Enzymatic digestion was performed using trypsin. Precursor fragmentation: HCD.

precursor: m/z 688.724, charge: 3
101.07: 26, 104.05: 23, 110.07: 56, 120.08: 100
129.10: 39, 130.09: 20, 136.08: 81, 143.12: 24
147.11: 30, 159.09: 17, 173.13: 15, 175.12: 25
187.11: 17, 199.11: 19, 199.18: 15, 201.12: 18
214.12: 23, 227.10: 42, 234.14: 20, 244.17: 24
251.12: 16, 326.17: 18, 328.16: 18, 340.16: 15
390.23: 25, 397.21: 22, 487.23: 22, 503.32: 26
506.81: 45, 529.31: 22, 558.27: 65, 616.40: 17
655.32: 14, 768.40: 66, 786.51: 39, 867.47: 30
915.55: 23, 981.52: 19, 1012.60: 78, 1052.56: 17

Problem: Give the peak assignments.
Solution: imm H (110.07), imm F (120.08), y1-H2O (129.10), y1-NH3 (130.09), y1 (147.11), y4-NH3²⁺ (187.11), internal-PE-CO (199.11), internal-VN (214.12), internal-PE (227.10), y2 (234.14), internal-PEV (326.17), b6²⁺ (328.16), b3 (340.16), y4 (390.23), internal-APEV (397.21), b4 (487.23), y5 (503.32), y10²⁺ (506.81), b5 (558.27), y6 (616.40), b6 (655.32), b7 (768.40), y8 (786.51), b8 (867.47), y9 (915.55), b9 (981.52), y10 (1012.60), b10 (1052.56)

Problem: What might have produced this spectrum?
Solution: TTHFAPIVNAPEVAILGVSK, firm, 99%